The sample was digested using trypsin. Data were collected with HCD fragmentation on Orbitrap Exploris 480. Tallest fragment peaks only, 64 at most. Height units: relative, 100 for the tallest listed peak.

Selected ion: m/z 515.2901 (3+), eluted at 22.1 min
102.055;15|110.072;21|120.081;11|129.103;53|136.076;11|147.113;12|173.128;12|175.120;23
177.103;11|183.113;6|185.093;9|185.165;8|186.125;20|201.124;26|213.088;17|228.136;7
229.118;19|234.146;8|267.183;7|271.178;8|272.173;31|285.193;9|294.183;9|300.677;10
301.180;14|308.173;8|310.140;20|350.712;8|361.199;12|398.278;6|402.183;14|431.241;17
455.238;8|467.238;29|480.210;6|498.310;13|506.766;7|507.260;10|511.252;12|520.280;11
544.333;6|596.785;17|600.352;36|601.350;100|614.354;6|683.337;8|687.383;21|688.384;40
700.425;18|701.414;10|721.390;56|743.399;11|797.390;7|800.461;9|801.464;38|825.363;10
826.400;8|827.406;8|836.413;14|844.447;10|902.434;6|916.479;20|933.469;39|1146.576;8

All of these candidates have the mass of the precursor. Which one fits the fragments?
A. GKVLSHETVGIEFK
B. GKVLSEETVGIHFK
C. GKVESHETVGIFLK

The answer is B. b and y ion matches: 6 for A, 16 for B and 3 for C.

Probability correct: 99%
Peak assignments:
y1	147.113
y2	294.183
y3	431.241
y4	544.333
y5	601.350
y5^2	301.180
y6	700.425
y6^2	350.712
y7	801.464
y10	1146.576
b2	186.125
b3	285.193
b4	398.278
b6	614.354
b7	743.399
b8	844.447
y1-H2O	129.103
b3-H2O	267.183
b8-NH3	827.406
int(GIH)	308.173
imm(E)	102.055
imm(H)	110.072
imm(F)	120.081